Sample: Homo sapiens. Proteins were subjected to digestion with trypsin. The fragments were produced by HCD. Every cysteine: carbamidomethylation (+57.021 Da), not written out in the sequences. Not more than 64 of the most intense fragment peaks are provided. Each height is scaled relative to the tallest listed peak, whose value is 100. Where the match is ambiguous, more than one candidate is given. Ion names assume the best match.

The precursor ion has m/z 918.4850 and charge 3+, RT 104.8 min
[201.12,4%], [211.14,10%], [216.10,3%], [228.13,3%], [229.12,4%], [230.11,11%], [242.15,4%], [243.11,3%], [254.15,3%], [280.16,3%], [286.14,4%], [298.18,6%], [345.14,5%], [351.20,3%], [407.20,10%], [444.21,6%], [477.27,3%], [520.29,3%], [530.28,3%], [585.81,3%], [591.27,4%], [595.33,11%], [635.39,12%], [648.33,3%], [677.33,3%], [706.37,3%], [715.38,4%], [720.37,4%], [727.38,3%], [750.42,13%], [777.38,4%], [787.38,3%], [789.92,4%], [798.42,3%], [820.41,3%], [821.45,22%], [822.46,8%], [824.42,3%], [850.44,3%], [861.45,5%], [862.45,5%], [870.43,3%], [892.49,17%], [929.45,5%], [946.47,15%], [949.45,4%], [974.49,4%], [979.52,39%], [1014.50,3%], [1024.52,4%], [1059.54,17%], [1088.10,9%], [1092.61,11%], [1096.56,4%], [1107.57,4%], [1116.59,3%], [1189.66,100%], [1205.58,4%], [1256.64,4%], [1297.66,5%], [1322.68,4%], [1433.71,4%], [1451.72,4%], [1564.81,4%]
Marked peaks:
635.39 y5+
750.42 y6+
821.45 y7+
892.49 y8+
979.52 y9+
1092.61 y10+
1189.66 y11+
595.33 y11++
216.10 b3+
345.14 b4+
444.21 b5+
591.27 b6+
946.47 b9+
1059.54 b10+
1451.72 b13+
1564.81 b14+
1205.58 b11-NH3+
1433.71 b13-H2O+
201.12 internal IS
211.14 internal LP
228.13 internal LN
229.12 internal EV
230.11 internal TQ
242.15 internal QI
243.11 internal NQ
280.16 internal PIS-H2O
286.14 internal GEV
298.18 internal PIS
Likeliest peptide: ASGEVFLNQIYTQLPISAAN(deam)VTIFR
Confidence: firm, 99%
Elemental formula: C126H197N31O38; Share of listed intensity explained: 71%; Bond coverage: 14 of 24; From protein: Mucin-5AC (MUC5AC, P98088); Measured neutral mass: 2752.433 Da; Residues the ladder does not order: A1-G3, L7-Q9, Y11-Q13, V21-R25